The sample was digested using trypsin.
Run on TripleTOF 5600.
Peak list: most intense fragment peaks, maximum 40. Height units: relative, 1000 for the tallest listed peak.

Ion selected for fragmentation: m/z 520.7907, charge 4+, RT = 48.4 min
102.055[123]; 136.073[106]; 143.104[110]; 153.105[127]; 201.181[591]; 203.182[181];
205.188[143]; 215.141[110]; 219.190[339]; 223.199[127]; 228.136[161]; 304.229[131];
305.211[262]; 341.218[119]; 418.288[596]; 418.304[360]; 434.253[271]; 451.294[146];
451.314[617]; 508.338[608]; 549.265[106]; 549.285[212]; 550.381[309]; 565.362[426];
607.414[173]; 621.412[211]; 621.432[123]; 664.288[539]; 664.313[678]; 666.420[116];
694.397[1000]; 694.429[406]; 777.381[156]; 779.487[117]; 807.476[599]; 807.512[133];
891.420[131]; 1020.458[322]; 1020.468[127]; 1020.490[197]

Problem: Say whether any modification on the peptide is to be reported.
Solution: Yes, an iTRAQ 8-plex tag on the N-terminus and an iTRAQ 8-plex tag on K13.

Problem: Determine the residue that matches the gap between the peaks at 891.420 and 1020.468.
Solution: A gap of 129.048 fits glutamate (E), residue mass 129.043.

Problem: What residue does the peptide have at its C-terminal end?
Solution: K, lysine.

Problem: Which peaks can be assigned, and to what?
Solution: [(102.055, "immonium E"), (305.211, "cleaved tag"), (341.218, "internal-IVQ"), (434.253, "b1"), (451.314, "y1"), (508.338, "y2"), (549.285, "b2"), (607.414, "y3"), (664.313, "b3"), (777.381, "b4"), (891.420, "b5"), (1020.468, "b6")]

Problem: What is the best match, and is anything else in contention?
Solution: (itraq8)-EDDLNEIVQLVGK(itraq8) (very strong)

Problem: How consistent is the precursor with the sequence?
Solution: The calculated m/z comes out at 520.7991, for an error of -16.1 ppm.

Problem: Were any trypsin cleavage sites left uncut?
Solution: None present.

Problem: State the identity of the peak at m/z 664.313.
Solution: At m/z 664.313 the ion is b3, which denotes the first 3 residues (EDD), charge 1+.